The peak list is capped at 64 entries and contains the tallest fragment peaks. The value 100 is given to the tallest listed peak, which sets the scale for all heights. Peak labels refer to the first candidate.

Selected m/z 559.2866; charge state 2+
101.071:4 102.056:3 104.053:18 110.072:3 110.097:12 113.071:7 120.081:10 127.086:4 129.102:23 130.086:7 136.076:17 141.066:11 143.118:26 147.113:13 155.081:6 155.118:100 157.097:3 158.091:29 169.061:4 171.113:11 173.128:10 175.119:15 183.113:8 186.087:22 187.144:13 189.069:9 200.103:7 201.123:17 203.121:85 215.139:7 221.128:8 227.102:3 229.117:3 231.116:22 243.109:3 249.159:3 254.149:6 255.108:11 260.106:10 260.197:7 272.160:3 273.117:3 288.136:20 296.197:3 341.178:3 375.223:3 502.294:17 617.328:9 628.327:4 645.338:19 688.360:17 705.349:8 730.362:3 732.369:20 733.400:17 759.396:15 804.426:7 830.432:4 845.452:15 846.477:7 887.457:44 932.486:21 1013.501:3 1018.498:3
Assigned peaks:
y1 147.113
y2 260.197
y5 502.294
y6 617.328
y7 688.360
y8 759.396
y9 830.432
y10 887.457
y11 1018.498
b2 231.116
b3 288.136
y1-H2O 129.102
y1-NH3 130.086
a2 203.121
int(GAA) 200.103
int(GNA) 243.109
int(MGA) 260.106
M immonium 104.053
Best match: VMGAAADGNALK [almost certain, 99%]
Intensity explained: 38%
Source protein: Peridinin-chlorophyll a-binding protein (PCP, A0A2U8YM09)
Protein positions: 265-276
Order taken from the database: G8-A10

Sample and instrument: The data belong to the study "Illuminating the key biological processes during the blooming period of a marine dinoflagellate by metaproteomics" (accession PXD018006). Taxon: Prorocentrum donghaiense. The sample: material: cells (field phytoplankton); setting: coastal sea, dinoflagellate bloom area; extract: tryptic peptides, high-pH reversed-phase fraction. Protease for the digest: trypsin. Instrument: Q Exactive HF; fragmentation: HCD.